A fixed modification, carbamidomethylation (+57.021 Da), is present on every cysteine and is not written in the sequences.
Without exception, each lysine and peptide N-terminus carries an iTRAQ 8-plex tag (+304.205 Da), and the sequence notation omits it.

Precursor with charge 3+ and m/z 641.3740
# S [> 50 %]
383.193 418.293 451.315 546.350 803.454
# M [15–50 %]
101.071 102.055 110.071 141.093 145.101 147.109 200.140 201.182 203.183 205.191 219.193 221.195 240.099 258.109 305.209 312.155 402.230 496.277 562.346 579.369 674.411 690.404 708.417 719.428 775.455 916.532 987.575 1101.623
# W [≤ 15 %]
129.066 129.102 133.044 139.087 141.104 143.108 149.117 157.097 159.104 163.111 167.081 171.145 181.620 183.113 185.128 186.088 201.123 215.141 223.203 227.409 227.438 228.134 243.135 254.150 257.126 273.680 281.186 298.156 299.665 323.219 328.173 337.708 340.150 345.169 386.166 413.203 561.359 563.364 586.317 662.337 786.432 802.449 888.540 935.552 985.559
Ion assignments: 451.315: y1, 579.369: y2, 708.417: y3, 935.552: y5, 418.293: b1, 546.350: b2, 674.411: b3, 803.454: b4, 916.532: b5, 987.575: b6, 1101.623: b7, 562.346: y2-NH3, 690.404: y3-H2O, 786.432: b4-NH3, 775.455: a4, 888.540: a5, 386.166: internal-QQE, 101.071: Imm-Q, 102.055: Imm-E, 305.209: cleaved tag
Possible identities:
- LQQELANIEQK (99%)
Mass error: -4.8 ppm
Share of listed intensity explained: 44%
Bond coverage: 10 of 10
Protein: A-kinase anchoring protein 9 (AKAP9, A0A452EPF4)
Protein's organism: Capra hircus
Residues the ladder does not order: none

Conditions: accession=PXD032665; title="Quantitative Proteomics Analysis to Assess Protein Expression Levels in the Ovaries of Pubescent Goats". The specimen is from Capra hircus. Sample details: strain: Anhui white goat; material: ovary; itraq mix: prepubertal and pubertal ovaries. Proteins were digested with trypsin. Run on Q Exactive HF.